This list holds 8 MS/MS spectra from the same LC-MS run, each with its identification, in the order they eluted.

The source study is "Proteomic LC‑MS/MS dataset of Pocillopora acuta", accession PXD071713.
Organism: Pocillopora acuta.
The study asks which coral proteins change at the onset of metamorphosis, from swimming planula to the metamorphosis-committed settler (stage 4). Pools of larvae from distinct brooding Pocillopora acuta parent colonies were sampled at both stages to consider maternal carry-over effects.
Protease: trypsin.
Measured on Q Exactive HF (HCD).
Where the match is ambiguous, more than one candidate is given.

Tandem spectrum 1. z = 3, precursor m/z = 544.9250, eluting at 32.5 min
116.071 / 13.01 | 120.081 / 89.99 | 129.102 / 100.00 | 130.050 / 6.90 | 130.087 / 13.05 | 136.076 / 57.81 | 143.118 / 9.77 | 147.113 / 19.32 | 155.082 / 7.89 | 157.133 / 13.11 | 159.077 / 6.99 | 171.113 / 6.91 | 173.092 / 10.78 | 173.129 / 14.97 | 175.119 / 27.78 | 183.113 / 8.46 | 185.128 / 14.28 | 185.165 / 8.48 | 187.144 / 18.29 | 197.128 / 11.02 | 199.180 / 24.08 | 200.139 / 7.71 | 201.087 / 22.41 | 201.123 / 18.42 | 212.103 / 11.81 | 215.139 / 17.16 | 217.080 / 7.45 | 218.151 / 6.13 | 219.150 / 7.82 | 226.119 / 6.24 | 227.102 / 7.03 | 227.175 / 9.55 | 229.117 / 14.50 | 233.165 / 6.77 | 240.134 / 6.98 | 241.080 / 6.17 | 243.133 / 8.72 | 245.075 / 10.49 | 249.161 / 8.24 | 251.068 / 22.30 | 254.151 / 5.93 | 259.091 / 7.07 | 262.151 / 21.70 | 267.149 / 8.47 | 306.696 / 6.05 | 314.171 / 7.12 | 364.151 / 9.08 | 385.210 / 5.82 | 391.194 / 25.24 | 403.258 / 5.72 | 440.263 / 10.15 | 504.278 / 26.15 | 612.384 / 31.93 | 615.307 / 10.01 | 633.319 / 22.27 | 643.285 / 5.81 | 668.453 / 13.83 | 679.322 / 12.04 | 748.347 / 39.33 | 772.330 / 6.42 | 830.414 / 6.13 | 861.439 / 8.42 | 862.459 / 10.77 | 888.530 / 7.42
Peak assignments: 157.13 a2, 175.12 y1, 185.13 b2, 262.15 y2, 314.17 b3, 385.21 b4, 391.19 y3, 504.28 y4, 615.31 y5-H2O, 633.32 y5, 748.35 y6, 772.33 b7, 861.44 y7
Call: LAEAEEELDELESR 99%
Formula: C67H109N17O30
Calculated mass: 1631.7526 Da
Precursor mass error: +0.3 ppm
Backbone bonds with an ion: 10 of 13

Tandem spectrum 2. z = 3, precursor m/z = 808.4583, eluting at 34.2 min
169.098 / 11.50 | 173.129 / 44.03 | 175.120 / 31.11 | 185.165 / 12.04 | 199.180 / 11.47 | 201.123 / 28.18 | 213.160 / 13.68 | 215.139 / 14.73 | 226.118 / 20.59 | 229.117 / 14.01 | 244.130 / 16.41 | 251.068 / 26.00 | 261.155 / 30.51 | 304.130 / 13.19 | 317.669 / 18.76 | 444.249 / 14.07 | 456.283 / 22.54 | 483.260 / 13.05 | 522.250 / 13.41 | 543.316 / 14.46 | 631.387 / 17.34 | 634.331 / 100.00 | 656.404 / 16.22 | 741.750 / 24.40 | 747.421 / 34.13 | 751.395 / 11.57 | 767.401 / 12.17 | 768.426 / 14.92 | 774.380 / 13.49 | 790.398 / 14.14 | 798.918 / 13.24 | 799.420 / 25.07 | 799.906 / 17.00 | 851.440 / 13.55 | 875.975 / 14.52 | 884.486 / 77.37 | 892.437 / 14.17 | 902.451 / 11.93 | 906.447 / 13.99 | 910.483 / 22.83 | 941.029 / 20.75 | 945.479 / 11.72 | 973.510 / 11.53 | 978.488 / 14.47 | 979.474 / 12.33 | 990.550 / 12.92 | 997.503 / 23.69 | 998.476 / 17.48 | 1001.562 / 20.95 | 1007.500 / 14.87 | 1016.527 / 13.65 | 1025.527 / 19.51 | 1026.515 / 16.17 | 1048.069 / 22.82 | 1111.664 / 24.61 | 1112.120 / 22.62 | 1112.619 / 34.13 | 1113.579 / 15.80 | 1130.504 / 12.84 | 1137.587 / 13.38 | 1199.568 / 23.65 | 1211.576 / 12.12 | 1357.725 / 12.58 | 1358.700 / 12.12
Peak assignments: 173.13 a2, 201.12 b2, 244.13 y2-NH3, 261.16 y2, 444.25 b4, 456.28 KDVL internal, 543.32 b5, 631.39 y6, 656.40 b6, 741.75 y20+++, 875.98 y16-NH3++, 884.49 y16++, 941.03 y17++, 990.55 y18++, 1001.56 y9, 1048.07 y19++, 1111.66 y10-H2O, 1112.12 y20++, 1112.62 y10-NH3, 1357.73 y12
Call: TVKDVLPALENNKEQISGLINK 90%
Formula: C106H183N29O35
Calculated mass: 2422.3431 Da
Precursor mass error: +4.1 ppm
Backbone bonds with an ion: 9 of 21

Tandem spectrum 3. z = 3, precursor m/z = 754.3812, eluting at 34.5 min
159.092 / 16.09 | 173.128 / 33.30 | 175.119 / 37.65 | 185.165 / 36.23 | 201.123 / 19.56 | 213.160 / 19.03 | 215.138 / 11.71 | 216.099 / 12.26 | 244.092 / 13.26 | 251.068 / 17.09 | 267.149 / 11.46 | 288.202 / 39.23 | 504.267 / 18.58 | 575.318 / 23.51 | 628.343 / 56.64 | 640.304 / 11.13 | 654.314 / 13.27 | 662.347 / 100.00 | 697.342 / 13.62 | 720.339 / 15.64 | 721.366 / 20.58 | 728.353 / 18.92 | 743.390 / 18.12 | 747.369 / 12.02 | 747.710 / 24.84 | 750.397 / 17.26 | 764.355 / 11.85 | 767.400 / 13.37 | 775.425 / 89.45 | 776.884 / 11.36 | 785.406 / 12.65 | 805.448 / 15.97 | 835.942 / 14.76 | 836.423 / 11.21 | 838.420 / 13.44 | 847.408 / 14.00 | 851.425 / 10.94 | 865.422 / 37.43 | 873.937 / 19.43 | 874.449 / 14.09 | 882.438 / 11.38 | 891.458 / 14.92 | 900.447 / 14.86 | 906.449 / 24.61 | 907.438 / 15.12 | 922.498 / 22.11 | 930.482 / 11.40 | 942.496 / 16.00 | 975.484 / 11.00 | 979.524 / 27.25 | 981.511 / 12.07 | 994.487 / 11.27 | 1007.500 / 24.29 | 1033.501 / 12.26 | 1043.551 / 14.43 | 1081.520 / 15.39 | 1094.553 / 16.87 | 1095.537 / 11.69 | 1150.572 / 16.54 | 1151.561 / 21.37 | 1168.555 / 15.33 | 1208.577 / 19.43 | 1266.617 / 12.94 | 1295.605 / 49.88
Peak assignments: 173.13 a2, 201.12 b2, 720.34 b13-NH3++, 743.39 y14++, 805.45 y8, 835.94 y16++, 891.46 y17-NH3++, 942.50 y9, 1007.50 b19++, 1043.55 y10
Call: LSDM(+15.99)QNAIESLTHSVNSVATK 90%
Formula: C93H157N27O36S
Calculated mass: 2260.1005 Da
Precursor mass error: +9.4 ppm
Backbone bonds with an ion: 7 of 20
Apparently also in the isolation window: EAFRVFDKDGNGFISASELR, charge 3, m/z 753.38; its peaks: 175.12 y1, 288.20 y2, 575.32 y5, 662.35 y6, 750.40 b6, 865.42 b7, 922.50 y8, 979.52 y9

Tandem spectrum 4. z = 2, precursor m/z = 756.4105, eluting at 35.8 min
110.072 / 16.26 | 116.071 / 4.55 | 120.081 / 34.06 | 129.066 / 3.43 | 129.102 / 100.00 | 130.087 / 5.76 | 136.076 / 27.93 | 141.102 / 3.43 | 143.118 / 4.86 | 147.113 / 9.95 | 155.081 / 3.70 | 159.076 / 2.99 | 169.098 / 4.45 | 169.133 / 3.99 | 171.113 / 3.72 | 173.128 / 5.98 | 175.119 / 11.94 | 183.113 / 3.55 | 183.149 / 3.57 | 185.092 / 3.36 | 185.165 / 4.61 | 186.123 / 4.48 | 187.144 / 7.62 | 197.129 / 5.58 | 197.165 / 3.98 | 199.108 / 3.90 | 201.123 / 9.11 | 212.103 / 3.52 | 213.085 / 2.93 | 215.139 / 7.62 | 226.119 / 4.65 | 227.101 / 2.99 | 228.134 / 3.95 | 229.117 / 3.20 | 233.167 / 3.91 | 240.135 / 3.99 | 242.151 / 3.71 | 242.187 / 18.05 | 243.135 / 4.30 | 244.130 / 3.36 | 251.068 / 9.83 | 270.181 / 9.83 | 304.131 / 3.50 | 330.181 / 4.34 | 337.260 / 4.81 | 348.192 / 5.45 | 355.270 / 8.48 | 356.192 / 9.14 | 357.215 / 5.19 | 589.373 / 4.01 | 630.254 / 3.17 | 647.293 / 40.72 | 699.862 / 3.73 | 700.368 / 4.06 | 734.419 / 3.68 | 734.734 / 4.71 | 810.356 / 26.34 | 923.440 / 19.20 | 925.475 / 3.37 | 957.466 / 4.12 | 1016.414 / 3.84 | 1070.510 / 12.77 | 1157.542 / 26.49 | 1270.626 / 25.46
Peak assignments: 129.10 y1-H2O, 130.09 y1-NH3, 136.08 imm(Y), 147.11 y1, 173.13 a2, 183.11 b2-H2O, 201.12 b2, 240.14 b3-H2O, 330.18 y3-H2O, 348.19 y3, 355.27 IKL internal, 589.37 y5, 699.86 y12++, 700.37 y12++ isotope, 810.36 b7, 923.44 b8
Call: LSGEM(+15.99)IYIKLNSK 99%
Formula: C67H114N16O21S
Calculated mass: 1510.8065 Da
Precursor mass error: -0.0 ppm
Backbone bonds with an ion: 6 of 12

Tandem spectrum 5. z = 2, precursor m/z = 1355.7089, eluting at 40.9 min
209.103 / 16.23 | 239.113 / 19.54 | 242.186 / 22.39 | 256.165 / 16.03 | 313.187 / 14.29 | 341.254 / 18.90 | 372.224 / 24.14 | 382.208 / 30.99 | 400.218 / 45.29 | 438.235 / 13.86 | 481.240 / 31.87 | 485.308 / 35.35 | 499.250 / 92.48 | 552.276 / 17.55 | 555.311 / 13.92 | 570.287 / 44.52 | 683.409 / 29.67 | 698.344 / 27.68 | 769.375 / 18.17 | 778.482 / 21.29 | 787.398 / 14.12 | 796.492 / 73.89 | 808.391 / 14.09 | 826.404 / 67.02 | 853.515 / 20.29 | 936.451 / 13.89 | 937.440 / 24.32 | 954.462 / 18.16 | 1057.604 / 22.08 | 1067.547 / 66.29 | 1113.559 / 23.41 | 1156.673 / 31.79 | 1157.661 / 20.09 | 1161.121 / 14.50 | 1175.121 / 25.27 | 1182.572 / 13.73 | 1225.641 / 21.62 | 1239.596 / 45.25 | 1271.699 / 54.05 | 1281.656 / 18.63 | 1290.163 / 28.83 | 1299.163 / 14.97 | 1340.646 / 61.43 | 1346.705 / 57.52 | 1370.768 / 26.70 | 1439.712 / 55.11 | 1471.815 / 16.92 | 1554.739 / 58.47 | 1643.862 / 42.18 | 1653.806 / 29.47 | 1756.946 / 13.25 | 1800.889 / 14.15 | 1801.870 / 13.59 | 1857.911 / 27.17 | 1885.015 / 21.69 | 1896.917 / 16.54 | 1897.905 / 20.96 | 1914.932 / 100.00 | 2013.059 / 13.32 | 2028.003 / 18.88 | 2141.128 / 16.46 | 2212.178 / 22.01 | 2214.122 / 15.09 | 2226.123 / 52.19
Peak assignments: 209.10 AH internal, 239.11 HT internal, 242.19 b2, 341.25 b3, 372.22 KVGS internal, 481.24 y4-H2O, 485.31 b5, 499.25 y4, 552.28 y5-H2O, 570.29 y5, 683.41 b7, 698.34 y6, 769.38 y7, 778.48 b8-H2O, 796.49 b8, 808.39 y8-H2O, 826.40 y8, 853.52 b9, 936.45 y9-H2O, 937.44 y9-NH3, 954.46 y9, 1057.60 b11, 1067.55 y10, 1113.56 y22++, 1156.67 b12, 1175.12 b24++, 1182.57 y11, 1225.64 b25++, 1239.60 y12, 1271.70 b13, 1281.66 b26-NH3++, 1290.16 b26++, 1299.16 y26++, 1340.65 y13, 1346.71 precursor-H2O++, 1370.77 b14, 1439.71 y14, 1471.82 b15, 1554.74 y15, 1643.86 b17, 1653.81 y16, 1756.95 b18, 1800.89 y17, 1857.91 y18, 1885.02 b19, 1896.92 y19-H2O, 1897.91 y19-NH3, 1914.93 y19, 2013.06 b21, 2028.00 y20, 2141.13 b22, 2212.18 b23, 2226.12 y22
Call: IKVGSPTIGGFVDVTGDLQGAQAHTEL 99%
Formula: C119H192N32O40
Calculated mass: 2709.3974 Da
Precursor mass error: +2.2 ppm
Backbone bonds with an ion: 24 of 26

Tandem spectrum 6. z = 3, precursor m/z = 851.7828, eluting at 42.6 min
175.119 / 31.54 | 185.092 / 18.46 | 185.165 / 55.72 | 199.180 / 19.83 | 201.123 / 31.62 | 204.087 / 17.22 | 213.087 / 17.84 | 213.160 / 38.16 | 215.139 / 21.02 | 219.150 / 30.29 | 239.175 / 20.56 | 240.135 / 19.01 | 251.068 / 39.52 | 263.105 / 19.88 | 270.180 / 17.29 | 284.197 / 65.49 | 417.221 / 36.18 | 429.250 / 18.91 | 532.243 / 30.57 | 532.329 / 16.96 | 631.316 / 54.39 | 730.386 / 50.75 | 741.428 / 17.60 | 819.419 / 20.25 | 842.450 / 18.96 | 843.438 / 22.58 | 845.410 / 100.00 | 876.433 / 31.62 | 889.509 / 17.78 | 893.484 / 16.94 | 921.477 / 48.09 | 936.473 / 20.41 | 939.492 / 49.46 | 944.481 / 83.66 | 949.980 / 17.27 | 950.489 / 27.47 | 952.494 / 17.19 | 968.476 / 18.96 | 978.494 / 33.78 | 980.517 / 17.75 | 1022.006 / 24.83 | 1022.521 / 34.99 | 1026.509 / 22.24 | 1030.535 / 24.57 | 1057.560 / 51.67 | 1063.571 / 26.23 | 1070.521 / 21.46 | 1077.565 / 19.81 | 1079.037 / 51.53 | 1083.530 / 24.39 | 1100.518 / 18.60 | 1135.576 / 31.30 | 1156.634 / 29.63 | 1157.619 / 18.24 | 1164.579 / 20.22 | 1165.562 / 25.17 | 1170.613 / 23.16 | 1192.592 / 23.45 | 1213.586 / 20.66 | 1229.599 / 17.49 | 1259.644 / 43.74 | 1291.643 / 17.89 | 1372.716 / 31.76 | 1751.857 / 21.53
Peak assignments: 175.12 y1, 185.09 PD-CO internal, 185.17 VI-CO internal, 213.09 PD internal, 213.16 VI internal, 284.20 b3, 417.22 y3, 429.25 LCVI internal, 532.24 y4, 631.32 y5, 730.39 y6, 845.41 y7, 944.48 y8, 949.98 y17++, 950.49 y17++ isotope, 978.49 y18++, 1022.01 y19++, 1057.56 y9, 1070.52 y20-NH3++, 1079.04 y20++, 1135.58 y21++, 1156.63 y10, 1164.58 b12-NH3, 1259.64 y11, 1372.72 y12
Call: VALINSGPDEGKLCVIVDVVDQNR 90%

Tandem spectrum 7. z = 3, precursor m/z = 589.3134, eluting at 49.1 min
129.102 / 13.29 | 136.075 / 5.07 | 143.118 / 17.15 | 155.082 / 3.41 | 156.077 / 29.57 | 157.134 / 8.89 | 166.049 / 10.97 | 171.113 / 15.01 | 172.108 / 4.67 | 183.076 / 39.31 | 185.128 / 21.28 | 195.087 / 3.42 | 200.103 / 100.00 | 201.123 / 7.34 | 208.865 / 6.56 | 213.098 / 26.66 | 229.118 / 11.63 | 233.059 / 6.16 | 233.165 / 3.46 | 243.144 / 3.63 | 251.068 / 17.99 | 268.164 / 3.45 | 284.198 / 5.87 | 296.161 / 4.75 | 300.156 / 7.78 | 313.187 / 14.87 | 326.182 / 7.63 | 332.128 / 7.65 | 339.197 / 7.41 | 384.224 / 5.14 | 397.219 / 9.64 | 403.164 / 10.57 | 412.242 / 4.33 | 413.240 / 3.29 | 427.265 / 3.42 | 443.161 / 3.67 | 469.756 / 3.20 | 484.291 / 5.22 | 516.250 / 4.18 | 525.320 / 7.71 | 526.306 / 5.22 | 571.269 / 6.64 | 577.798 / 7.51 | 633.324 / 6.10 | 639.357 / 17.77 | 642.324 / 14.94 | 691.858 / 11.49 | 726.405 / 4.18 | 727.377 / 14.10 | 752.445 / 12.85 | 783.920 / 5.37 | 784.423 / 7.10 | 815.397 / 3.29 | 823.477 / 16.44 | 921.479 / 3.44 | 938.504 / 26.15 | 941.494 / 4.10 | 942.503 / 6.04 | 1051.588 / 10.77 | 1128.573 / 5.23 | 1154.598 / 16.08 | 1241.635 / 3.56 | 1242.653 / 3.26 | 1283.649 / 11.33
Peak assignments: 143.12 AV-CO internal, 156.08 y1, 157.13 IA-CO internal, 171.11 AV internal, 172.11 a2, 183.08 b2-NH3, 185.13 IA internal, 195.09 y2-H2O, 200.10 b2, 201.12 VE-CO internal, 213.10 y2, 229.12 VE internal, 233.06 EC internal, 243.14 NK internal, 284.20 IAV internal, 296.16 b3-NH3, 300.16 AVE internal, 313.19 b3, 326.18 y3, 332.13 VEC internal, 384.22 b4, 397.22 y4, 403.16 AVEC internal, 412.24 y8++, 413.24 IAVE internal, 427.27 ALNK internal, 469.76 y9++, 577.80 y11++, 633.32 y12-H2O++, 639.36 y6, 642.32 y12++, 691.86 y13++, 727.38 y14++, 752.45 y7, 783.92 y15++, 784.42 y15++ isotope, 823.48 y8, 921.48 y9-NH3, 938.50 y9, 1051.59 y10, 1154.60 y11, 1283.65 y12
Call: AQIAVECLDALNKALGH 90%

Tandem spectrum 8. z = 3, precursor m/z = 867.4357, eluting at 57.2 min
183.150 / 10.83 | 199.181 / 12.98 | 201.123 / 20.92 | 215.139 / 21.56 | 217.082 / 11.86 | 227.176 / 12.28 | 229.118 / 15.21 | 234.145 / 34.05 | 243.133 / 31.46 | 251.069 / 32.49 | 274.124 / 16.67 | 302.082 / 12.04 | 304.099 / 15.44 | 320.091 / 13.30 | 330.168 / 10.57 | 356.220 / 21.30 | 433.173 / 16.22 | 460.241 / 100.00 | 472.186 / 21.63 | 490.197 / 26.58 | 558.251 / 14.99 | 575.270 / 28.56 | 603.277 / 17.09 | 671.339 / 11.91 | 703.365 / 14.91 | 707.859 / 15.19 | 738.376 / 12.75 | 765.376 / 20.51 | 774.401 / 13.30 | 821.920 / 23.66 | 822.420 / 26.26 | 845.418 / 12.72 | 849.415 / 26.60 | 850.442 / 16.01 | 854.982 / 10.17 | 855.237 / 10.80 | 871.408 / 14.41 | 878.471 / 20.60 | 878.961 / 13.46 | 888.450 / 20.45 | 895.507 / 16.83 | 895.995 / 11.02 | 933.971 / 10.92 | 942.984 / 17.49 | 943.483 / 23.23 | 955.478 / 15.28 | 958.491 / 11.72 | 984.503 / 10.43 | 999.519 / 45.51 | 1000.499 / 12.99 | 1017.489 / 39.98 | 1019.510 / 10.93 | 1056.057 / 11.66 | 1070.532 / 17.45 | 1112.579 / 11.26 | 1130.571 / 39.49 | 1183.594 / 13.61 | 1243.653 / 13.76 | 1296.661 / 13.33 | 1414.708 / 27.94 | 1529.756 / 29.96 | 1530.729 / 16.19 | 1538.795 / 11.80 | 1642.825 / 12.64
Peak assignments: 199.18 IL-CO internal, 201.12 LD-CO internal, 215.14 EI-CO internal, 217.08 SE internal, 227.18 IL internal, 229.12 LD internal, 234.15 y2, 243.13 EI internal, 274.12 b3, 302.08 CSE-H2O internal, 320.09 CSE internal, 330.17 SEI internal, 356.22 EIL internal, 433.17 ICSE internal, 460.24 y4, 472.19 b5-H2O, 490.20 b5, 558.25 y5-NH3, 575.27 y5, 603.28 b6, 703.37 y6, 707.86 y13++, 765.38 y14++, 774.40 y7, 821.92 y15++, 822.42 y15++ isotope, 845.42 b8, 871.41 y8-NH3, 878.47 y16++, 888.45 y8, 933.97 y17-H2O++, 942.98 y17++, 943.48 y17++ isotope, 958.49 b9, 999.52 y18++, 1017.49 y9, 1056.06 y19++, 1112.58 y10-H2O, 1130.57 y10, 1243.65 y11, 1414.71 y13, 1529.76 y14, 1642.83 y15
Call: GICSEILELLDGNLIENAKDPESK 90%